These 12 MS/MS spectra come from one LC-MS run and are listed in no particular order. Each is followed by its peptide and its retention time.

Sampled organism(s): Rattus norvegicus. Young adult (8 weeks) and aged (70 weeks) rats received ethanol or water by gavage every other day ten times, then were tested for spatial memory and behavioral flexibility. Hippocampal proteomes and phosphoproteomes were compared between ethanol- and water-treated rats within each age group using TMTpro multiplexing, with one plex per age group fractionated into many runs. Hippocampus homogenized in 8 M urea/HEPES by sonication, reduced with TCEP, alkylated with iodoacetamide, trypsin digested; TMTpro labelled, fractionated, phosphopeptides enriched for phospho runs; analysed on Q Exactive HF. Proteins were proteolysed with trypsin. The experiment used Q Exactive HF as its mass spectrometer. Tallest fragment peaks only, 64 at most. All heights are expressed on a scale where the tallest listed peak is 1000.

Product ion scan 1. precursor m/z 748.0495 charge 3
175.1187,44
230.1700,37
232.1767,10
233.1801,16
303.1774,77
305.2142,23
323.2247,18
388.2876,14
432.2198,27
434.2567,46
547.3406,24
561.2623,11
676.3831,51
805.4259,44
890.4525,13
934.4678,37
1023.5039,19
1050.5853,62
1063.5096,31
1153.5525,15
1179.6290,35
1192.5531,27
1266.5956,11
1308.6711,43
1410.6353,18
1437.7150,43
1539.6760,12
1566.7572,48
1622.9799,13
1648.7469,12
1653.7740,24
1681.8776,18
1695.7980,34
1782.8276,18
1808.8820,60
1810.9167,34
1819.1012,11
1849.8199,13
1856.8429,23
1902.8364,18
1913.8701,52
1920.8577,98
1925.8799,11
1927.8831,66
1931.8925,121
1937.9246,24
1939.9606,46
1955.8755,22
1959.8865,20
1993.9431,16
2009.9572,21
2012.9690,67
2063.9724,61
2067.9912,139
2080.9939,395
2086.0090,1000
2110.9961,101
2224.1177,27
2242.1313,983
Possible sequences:
  (tmtpro)-ELEEEEEGK(tmtpro)EEQR (prob. 0.99)
Annotated peaks:
175.1187,y1
303.1774,y2
305.2142,tag ion
432.2198,y3
434.2567,b1
547.3406,b2
561.2623,y4
676.3831,b3
805.4259,b4
934.4678,b5
1050.5853,y6
1063.5096,b6
1179.6290,y7
1192.5531,b7
1308.6711,y8
1437.7150,y9
1566.7572,y10
1681.8776,b9
1695.7980,y11
1808.8820,y12
1810.9167,b10
1939.9606,b11
2242.1313,precursor
Recorded at 34.3 min

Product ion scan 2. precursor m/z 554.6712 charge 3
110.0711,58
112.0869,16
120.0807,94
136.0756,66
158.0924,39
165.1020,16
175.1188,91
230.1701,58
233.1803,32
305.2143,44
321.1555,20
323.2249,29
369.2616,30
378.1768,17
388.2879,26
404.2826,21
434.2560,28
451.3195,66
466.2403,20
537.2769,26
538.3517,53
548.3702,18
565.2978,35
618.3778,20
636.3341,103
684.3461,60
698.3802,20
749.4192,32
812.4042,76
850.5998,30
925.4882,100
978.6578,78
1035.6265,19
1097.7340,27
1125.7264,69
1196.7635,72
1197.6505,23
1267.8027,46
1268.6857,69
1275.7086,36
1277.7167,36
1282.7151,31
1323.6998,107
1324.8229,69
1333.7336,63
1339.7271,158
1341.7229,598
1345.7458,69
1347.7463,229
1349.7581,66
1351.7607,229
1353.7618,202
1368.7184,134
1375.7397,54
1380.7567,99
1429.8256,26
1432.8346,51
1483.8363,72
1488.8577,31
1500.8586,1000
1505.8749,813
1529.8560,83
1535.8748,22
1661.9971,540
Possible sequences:
  (tmtpro)-K(tmtpro)LQFAAGYR (prob. 0.99)
Annotated peaks:
112.0869,R-NH3 immonium
120.0807,F immonium
136.0756,Y immonium
158.0924,y1-NH3
175.1188,y1
305.2143,tag ion
321.1555,y2-NH3
369.2616,b1²⁺
378.1768,y3-NH3
466.2403,y4
537.2769,y5
684.3461,y6
812.4042,y7
850.5998,b2
925.4882,y8
978.6578,b3
1097.7340,a4
1125.7264,b4
1196.7635,b5
1267.8027,b6
1324.8229,b7
1661.9971,precursor
Recorded at 48.5 min

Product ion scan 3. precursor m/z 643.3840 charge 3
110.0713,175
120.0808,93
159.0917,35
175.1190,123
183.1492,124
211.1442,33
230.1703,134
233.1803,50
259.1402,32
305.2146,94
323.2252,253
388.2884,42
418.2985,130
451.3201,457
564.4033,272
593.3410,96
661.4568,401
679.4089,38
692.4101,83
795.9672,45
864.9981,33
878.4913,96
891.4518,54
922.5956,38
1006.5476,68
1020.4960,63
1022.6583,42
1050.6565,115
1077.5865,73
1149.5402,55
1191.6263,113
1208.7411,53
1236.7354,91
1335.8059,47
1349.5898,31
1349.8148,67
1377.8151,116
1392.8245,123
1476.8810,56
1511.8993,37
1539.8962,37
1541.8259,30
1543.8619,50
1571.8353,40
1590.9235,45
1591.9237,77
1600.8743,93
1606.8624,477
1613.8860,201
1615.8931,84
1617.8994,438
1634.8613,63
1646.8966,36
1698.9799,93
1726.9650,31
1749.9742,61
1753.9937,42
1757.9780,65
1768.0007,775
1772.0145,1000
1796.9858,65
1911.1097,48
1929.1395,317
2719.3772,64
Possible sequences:
  (tmtpro)-K(tmtpro)NAQWVGFITR (prob. 0.99)
Annotated peaks:
120.0808,F immonium
159.0917,W immonium
175.1190,y1
259.1402,y2-NH3
305.2146,tag ion
593.3410,y5
692.4101,y6
878.4913,y7
922.5956,b3
1006.5476,y8
1022.6583,a4
1050.6565,b4
1077.5865,y9
1191.6263,y10
1208.7411,a5
1236.7354,b5
1335.8059,b6
1392.8245,b7
1511.8993,a8
1539.8962,b8
Recorded at 62.0 min

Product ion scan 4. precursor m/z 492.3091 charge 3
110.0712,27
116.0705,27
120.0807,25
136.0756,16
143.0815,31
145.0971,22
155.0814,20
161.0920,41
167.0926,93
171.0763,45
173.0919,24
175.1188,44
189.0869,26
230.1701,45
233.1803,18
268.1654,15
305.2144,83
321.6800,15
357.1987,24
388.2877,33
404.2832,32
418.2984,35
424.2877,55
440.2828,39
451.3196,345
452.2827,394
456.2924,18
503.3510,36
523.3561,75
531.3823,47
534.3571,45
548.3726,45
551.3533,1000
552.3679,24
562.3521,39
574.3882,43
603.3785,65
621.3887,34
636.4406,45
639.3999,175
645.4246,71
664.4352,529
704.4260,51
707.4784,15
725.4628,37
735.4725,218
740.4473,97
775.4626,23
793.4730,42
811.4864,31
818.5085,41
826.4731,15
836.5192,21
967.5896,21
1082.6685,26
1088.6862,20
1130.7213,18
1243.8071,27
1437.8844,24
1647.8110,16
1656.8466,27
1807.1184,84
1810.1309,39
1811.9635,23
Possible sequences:
  (tmtpro)-FVIATSTK(tmtpro) (prob. 0.99)
Annotated peaks:
120.0807,F immonium
145.0971,internal-AT-CO
155.0814,internal-AT-H2O
161.0920,internal-TS-CO
171.0763,internal-TS-H2O
173.0919,internal-AT
189.0869,internal-TS
305.2144,tag ion
424.2877,a1
451.3196,y1
452.2827,b1
523.3561,a2
534.3571,y2-H2O
551.3533,b2
552.3679,y2
621.3887,y3-H2O
636.4406,a3
639.3999,y3
664.4352,b3
707.4784,a4
735.4725,b4
740.4473,y4
793.4730,y5-H2O
811.4864,y5
818.5085,b5-H2O
836.5192,b5
Recorded at 63.6 min

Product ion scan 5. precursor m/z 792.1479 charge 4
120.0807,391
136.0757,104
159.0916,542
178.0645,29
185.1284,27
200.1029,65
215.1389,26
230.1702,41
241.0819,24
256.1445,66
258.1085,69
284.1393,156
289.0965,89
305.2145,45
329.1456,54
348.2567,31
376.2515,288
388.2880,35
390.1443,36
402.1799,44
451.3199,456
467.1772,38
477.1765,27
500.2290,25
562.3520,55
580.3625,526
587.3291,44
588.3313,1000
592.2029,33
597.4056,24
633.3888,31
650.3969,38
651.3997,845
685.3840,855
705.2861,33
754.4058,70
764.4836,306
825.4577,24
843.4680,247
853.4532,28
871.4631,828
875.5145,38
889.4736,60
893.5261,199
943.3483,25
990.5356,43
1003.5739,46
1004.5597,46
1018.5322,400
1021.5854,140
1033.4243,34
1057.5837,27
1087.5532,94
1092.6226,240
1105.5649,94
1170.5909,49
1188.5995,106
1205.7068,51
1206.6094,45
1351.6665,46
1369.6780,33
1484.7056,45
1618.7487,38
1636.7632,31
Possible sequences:
  (tmtpro)-APDPWFSTYDSTC(cam)QIAQEIAEK(tmtpro) (prob. 0.99)
Annotated peaks:
120.0807,F immonium
136.0757,Y immonium
159.0916,W immonium
185.1284,internal-IA
200.1029,internal-AQ
256.1445,internal-PW-CO
258.1085,internal-QE
284.1393,internal-PW
289.0965,internal-C(cam)Q
305.2145,tag ion
329.1456,internal-AQE
348.2567,a1
376.2515,b1
390.1443,internal-TC(cam)Q
402.1799,internal-C(cam)QI
451.3199,y1
467.1772,internal-STYD
477.1765,internal-STC(cam)Q
562.3520,y2-H2O
580.3625,y2
588.3313,b3
633.3888,y3-H2O
651.3997,y3
685.3840,b4
764.4836,y4
843.4680,a5
853.4532,b5-H2O
871.4631,b5
875.5145,y5-H2O
893.5261,y5
990.5356,a6
1003.5739,y6-H2O
1004.5597,y6-NH3
1018.5322,b6
1021.5854,y6
1087.5532,b7-H2O
1092.6226,y7
1105.5649,b7
1188.5995,b8-H2O
1205.7068,y8
1206.6094,b8
1351.6665,b9-H2O
1369.6780,b9
1484.7056,b10
Recorded at 96.2 min

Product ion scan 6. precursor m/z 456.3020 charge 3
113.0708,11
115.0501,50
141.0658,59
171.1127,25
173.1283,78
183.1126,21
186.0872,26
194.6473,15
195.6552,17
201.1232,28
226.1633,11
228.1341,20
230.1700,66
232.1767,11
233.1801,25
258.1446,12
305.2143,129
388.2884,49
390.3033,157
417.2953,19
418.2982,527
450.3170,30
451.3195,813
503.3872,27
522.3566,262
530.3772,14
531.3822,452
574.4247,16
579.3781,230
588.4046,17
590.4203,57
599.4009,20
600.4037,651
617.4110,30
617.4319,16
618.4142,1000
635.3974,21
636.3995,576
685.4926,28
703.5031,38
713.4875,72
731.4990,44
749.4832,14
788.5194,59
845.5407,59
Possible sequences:
  (tmtpro)-IISIGGAK(tmtpro) (prob. 0.99)
Annotated peaks:
115.0501,internal-GG
171.1127,internal-IG
173.1283,internal-IS-CO
183.1126,internal-IS-H2O
186.0872,internal-GGA
201.1232,internal-IS
226.1633,y1²⁺
228.1341,internal-IGG
258.1446,internal-SIG
305.2143,tag ion
390.3033,a1
418.2982,b1
451.3195,y1
503.3872,a2
522.3566,y2
531.3822,b2
579.3781,y3
590.4203,a3
600.4037,b3-H2O
618.4142,b3
636.3995,y4
703.5031,a4
713.4875,b4-H2O
731.4990,b4
749.4832,y5
788.5194,b5
845.5407,b6
Recorded at 65.5 min

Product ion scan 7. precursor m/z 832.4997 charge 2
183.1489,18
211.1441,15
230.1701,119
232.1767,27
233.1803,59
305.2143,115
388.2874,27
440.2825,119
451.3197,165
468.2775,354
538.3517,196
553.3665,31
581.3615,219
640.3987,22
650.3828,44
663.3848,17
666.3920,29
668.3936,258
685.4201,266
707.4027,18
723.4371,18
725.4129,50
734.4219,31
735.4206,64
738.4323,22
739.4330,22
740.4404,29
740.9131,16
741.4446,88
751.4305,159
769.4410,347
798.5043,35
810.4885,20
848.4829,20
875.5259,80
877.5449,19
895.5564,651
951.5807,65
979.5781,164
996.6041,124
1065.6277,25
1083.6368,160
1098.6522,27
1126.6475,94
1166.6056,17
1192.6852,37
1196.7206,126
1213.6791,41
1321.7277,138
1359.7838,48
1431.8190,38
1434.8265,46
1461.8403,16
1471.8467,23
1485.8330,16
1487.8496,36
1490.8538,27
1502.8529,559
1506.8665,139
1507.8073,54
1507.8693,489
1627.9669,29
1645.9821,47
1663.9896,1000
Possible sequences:
  (tmtpro)-YLSTPIFSK(tmtpro) (prob. 0.99)
Annotated peaks:
183.1489,internal-PI-CO
211.1441,internal-PI
305.2143,tag ion
440.2825,a1
451.3197,y1
468.2775,b1
538.3517,y2
553.3665,a2
581.3615,b2
640.3987,a3
650.3828,b3-H2O
668.3936,b3
685.4201,y3
741.4446,a4
751.4305,b4-H2O
769.4410,b4
798.5043,y4
848.4829,b5-H2O
877.5449,y5-H2O
895.5564,y5
951.5807,a6
979.5781,b6
996.6041,y6
1065.6277,y7-H2O
1083.6368,y7
1098.6522,a7
1126.6475,b7
1196.7206,y8
1213.6791,b8
1663.9896,precursor
Recorded at 78.2 min

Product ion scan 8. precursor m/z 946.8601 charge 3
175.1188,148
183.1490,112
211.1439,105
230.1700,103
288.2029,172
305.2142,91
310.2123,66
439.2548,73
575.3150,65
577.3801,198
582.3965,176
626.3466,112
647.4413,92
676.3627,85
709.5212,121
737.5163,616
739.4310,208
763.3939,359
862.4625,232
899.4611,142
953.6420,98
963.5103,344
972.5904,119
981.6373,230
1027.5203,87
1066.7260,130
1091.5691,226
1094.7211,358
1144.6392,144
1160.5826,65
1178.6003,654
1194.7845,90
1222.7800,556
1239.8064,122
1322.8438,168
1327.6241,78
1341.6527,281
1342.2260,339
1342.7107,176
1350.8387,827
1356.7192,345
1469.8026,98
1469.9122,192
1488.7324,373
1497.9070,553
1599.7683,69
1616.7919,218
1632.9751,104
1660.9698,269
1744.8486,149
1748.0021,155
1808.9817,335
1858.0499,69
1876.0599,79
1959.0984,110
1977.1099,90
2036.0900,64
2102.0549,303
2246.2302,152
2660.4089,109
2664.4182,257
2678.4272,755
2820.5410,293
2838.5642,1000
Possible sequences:
  (tmtpro)-K(tmtpro)PFLQQFYSQTVSTASELR (prob. 0.99)
Annotated peaks:
175.1188,y1
288.2029,y2
305.2142,tag ion
575.3150,y5
676.3627,y6
709.5212,a1
737.5163,b1
763.3939,y7
862.4625,y8
953.6420,a3
963.5103,y9
981.6373,b3
1066.7260,a4
1091.5691,y10
1094.7211,b4
1160.5826,y11-H2O
1178.6003,y11
1194.7845,a5
1222.7800,b5
1322.8438,a6
1341.6527,y12
1350.8387,b6
1469.9122,a7
1488.7324,y13
1497.9070,b7
1599.7683,y14-NH3
1616.7919,y14
1632.9751,a8
1660.9698,b8
1744.8486,y15
1748.0021,b9
1858.0499,b10-H2O
1876.0599,b10
1959.0984,b11-H2O
1977.1099,b11
2102.0549,y18
2246.2302,b14-H2O
2838.5642,precursor
Recorded at 83.0 min

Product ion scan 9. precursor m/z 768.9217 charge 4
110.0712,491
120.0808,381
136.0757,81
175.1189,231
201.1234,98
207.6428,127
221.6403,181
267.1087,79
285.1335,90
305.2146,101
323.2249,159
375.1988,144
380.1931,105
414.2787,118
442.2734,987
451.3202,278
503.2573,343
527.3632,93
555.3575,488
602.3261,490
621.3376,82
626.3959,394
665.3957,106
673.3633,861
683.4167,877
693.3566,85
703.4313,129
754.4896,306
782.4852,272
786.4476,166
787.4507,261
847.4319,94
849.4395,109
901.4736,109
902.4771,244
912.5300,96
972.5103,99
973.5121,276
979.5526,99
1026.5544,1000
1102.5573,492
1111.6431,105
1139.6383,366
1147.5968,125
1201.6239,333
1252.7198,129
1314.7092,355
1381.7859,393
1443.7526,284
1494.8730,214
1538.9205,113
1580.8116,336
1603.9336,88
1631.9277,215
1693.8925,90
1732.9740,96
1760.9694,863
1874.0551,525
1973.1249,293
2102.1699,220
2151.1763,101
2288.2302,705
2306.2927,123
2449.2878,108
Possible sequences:
  (tmtpro)-HLAGVEDLLQLHELVEADIAVQAER (prob. 0.99)
Annotated peaks:
110.0712,H immonium
175.1189,y1
221.6403,b1²⁺
267.1087,internal-HE
305.2146,tag ion
375.1988,y3
380.1931,internal-LHE
414.2787,a1
442.2734,b1
503.2573,y4
527.3632,a2
555.3575,b2
602.3261,y5
626.3959,b3
673.3633,y6
683.4167,b4
754.4896,a5
782.4852,b5
786.4476,y7
901.4736,y8
972.5103,y9
1026.5544,b7
1111.6431,a8
1139.6383,b8
1252.7198,b9
Recorded at 92.4 min

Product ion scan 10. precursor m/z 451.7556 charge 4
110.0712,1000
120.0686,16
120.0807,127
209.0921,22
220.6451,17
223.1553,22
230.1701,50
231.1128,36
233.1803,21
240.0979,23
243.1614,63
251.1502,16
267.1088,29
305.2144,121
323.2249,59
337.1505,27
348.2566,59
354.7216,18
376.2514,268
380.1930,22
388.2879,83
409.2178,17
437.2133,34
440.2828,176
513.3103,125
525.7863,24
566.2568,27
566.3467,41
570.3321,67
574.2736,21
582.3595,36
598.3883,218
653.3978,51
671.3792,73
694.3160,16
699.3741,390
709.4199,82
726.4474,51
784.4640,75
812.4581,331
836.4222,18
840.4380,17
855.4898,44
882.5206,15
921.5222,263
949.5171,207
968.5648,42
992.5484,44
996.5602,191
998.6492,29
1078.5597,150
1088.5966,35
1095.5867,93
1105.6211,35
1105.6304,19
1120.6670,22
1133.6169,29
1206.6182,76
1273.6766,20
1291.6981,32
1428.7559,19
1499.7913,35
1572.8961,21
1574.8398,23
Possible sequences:
  (tmtpro)-AHGELHEQFK(tmtpro) (prob. 0.99)
Annotated peaks:
110.0712,H immonium
120.0807,F immonium
223.1553,internal-LH-CO
251.1502,internal-LH
267.1088,internal-HE
305.2144,tag ion
348.2566,a1
376.2514,b1
380.1930,internal-ELH
437.2133,internal-HGEL
513.3103,b2
570.3321,b3
598.3883,y2
671.3792,a4
699.3741,b4
709.4199,y3-NH3
726.4474,y3
784.4640,a5
812.4581,b5
855.4898,y4
921.5222,a6
949.5171,b6
992.5484,y5
1078.5597,b7
1088.5966,y6-NH3
1105.6304,y6
1206.6182,b8
1273.6766,y8-H2O
1291.6981,y8
1428.7559,y9
Recorded at 30.3 min

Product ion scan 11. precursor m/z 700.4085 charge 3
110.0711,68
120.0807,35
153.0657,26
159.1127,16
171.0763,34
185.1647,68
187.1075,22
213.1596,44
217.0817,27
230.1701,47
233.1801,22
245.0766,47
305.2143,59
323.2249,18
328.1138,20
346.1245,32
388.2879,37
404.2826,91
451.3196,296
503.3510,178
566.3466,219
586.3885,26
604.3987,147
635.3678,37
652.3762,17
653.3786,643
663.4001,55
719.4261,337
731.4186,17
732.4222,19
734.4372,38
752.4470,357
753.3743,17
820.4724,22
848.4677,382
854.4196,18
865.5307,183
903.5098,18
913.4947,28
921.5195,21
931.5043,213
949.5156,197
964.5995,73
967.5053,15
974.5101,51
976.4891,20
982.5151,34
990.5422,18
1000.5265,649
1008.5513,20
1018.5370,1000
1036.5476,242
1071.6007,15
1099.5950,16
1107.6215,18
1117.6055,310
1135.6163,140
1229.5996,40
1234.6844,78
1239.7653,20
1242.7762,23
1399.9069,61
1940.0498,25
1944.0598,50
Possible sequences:
  (tmtpro)-VVTDETSVVLVSDK(tmtpro) (prob. 0.99)
Annotated peaks:
159.1127,internal-SV-CO
185.1647,internal-VL-CO
187.1075,internal-SV
213.1596,internal-VL
217.0817,internal-TD
245.0766,internal-DE
305.2143,tag ion
328.1138,internal-TDE-H2O
346.1245,internal-TDE
404.2826,b1
451.3196,y1
503.3510,b2
566.3466,y2
586.3885,b3-H2O
604.3987,b3
635.3678,y3-H2O
653.3786,y3
719.4261,b4
734.4372,y4-H2O
752.4470,y4
820.4724,a5
848.4677,b5
865.5307,y5
921.5195,a6
931.5043,b6-H2O
949.5156,b6
964.5995,y6
1008.5513,a7
1018.5370,b7-H2O
1036.5476,b7
1107.6215,a8
1117.6055,b8-H2O
1135.6163,b8
1234.6844,b9
Recorded at 74.7 min

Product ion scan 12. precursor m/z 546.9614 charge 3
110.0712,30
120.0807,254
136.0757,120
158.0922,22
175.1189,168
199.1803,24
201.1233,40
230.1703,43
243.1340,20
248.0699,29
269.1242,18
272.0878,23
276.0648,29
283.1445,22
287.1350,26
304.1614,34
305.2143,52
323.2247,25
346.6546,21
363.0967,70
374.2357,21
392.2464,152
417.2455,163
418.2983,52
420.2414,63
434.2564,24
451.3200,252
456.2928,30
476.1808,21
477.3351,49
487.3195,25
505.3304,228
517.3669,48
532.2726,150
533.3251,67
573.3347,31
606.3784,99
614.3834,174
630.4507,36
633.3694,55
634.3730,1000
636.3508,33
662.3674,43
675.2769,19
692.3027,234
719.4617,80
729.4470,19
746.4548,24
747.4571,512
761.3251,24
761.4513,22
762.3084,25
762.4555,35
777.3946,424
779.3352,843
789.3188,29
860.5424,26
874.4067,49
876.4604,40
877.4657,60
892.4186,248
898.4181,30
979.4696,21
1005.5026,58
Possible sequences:
  (tmtpro)-SLELLSC(cam)DLER (prob. 0.99)
Annotated peaks:
158.0922,y1-NH3
175.1189,y1
201.1233,internal-LS
243.1340,internal-LE
248.0699,internal-SC(cam)
276.0648,internal-C(cam)D
287.1350,y2-NH3
304.1614,y2
305.2143,tag ion
346.6546,y5²⁺
363.0967,internal-SC(cam)D
392.2464,b1
417.2455,y3
476.1808,internal-LSC(cam)D
477.3351,a2
487.3195,b2-H2O
505.3304,b2
532.2726,y4
606.3784,a3
634.3730,b3
675.2769,y5-NH3
692.3027,y5
719.4617,a4
729.4470,b4-H2O
747.4571,b4
761.3251,y6-H2O
762.3084,y6-NH3
779.3352,y6
860.5424,b5
874.4067,y7-H2O
892.4186,y7
1005.5026,y8
Recorded at 77.3 min